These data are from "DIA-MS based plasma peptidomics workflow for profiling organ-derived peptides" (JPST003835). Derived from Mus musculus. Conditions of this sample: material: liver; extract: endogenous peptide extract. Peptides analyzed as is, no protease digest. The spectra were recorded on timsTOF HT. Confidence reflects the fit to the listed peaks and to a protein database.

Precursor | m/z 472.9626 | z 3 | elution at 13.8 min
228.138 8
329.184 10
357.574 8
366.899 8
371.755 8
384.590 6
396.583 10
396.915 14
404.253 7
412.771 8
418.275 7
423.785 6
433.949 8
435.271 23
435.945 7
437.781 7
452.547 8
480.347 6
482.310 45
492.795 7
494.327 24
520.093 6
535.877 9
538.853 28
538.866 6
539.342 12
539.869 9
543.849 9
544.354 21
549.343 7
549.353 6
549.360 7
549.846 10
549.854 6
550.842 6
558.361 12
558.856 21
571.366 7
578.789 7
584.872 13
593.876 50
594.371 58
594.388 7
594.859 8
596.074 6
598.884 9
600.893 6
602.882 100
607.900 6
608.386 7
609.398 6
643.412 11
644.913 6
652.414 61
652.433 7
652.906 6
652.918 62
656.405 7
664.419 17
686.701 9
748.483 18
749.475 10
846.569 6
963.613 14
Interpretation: (+42.01)-AVQISKKRKFVA [firm]
Molecular formula: C65H113N19O16; Calculated monoisotopic mass: 1415.8613 Da; Error: +3.3 ppm; Matched intensity: 51%; Bonds covered: 6 of 11; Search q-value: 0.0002; Taxon: Mus musculus; Observed mass: 1415.866 Da
Peak annotations: {"329.184": "internal QIS", "482.310": "y8^2+", "538.853": "y9^2+", "593.876": "y10-H2O^2+", "594.371": "y10-NH3^2+", "602.882": "y10^2+", "643.412": "y11-H2O^2+", "652.414": "y11^2+", "652.918": "y11^2+ iso1", "664.419": "b11^2+", "748.483": "y6", "963.613": "y8"}